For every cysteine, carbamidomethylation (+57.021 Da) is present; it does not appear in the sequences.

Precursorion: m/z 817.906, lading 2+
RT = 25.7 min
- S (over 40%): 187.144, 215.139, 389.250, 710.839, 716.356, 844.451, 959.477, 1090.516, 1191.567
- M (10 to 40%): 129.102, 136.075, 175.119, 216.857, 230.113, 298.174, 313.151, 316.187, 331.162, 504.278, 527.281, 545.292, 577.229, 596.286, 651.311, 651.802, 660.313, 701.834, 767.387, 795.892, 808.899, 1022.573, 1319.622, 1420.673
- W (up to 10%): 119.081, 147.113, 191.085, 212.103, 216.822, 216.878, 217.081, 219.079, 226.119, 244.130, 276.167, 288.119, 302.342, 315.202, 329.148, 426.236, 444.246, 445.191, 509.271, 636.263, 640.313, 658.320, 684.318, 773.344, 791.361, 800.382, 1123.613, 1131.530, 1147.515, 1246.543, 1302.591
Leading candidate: TLTQTMDKPDDLTR
Assignment confidence: very strong, 99%
Modified residues: none
Monoisotopic mass: 1633.7981 Da
Matched intensity: 83%
Cleavages seen: 12 of 13
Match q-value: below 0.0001
From protein: Beta-giardin (QR46_3382, A0A132NR71)
Position in protein: 18-31
Protein's organism: Giardia duodenalis
Observed mass: 1633.797 Da
Stretches of unproven order: P9-D10
Fragment annotation: {"y1": 175.119, "a2": 187.144, "internal TQ-H2O": 212.103, "b2": 215.139, "internal TQ": 230.113, "internal DK": 244.130, "y2": 276.167, "b3-H2O": 298.174, "internal TQT-H2O": 313.151, "b3": 316.187, "internal TQT": 331.162, "y3": 389.250, "b4-H2O": 426.236, "b4": 444.246, "internal DDLT": 445.191, "y4": 504.278, "b5-H2O": 527.281, "b5": 545.292, "y10++": 596.286, "y11-H2O++": 651.311, "y11-NH3++": 651.802, "b6-H2O": 658.320, "y11++": 660.313, "y12-H2O++": 701.834, "y12++": 710.839, "y6": 716.356, "y13++": 767.387, "b7-H2O": 773.344, "b7": 791.361, "prec-H2O++": 808.899, "y7": 844.451, "y8": 959.477, "y9": 1090.516, "b10": 1131.530, "y10": 1191.567, "y11-NH3": 1302.591, "y11": 1319.622, "y12": 1420.673}

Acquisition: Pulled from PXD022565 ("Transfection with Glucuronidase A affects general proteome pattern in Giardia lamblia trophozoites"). Sample: Giardia duodenalis assemblage B. The study tests how stable transfection with a plasmid expressing a foreign gene (E. coli glucuronidase A, GusA, with a puromycin resistance marker) changes the whole proteome of Giardia lamblia WBC6 trophozoites. Untransfected and GusA-transfected trophozoites were compared by label-free shotgun proteomics with three biological replicates each and three repeat injections. Experimental condition: strain: WBC6; material: trophozoites; genotype: wild type (untransfected); medium: modified TYI-S-33. Protein cleavage by trypsin. Peptides were fragmented with HCD and the spectra were recorded on Q Exactive HF.